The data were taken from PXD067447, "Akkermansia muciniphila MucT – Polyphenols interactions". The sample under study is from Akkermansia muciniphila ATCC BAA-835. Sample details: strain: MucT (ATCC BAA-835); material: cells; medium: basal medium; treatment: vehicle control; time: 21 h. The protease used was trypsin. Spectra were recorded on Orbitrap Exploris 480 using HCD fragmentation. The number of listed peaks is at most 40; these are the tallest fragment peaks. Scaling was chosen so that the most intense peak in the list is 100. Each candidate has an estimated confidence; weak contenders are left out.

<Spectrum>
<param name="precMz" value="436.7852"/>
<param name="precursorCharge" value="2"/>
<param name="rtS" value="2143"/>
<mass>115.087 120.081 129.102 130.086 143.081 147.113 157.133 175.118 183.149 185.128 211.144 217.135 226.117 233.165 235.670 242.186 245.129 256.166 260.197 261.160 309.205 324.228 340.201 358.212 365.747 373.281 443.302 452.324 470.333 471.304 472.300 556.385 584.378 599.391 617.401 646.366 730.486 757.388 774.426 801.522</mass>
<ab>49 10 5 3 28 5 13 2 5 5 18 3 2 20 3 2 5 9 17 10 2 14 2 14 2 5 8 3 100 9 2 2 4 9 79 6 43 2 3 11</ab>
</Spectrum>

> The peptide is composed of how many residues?
Its length is 8 residues.

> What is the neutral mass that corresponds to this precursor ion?
Using (m/z − 1.00728) × 2, the mass is 871.556 Da.

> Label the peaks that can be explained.
y1 +K (147.113) | y2 +L (260.197) | y3 +L (373.281) | y4 +P (470.333) | y4^2 (235.670) | y5 +F (617.401) | y5^2 (309.205) | y6 +I (730.486) | y6^2 (365.747) | y7 +A (801.522) | b2 +AA (143.081) | b3 +I (256.166) | y1-18 (129.102) | y1-17 (130.086) | y2-18 (242.186) | y4-18 (452.324) | a2 (115.087) | int AI-28 (157.133) | int PL-28 (183.149) | int AI (185.128) | int PL (211.144) | int FP-28 (217.135) | int IF-28 (233.165) | int FP (245.129) | int IF (261.160) | int PLL (324.228) | int IFP (358.212) | imm. F (120.081)

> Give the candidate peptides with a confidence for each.
AAIFPLLK
Certainty: 99%

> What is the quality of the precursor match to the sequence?
With a calculated m/z of 436.7838, the error comes to +3.1 ppm.

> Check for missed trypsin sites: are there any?
No missed sites.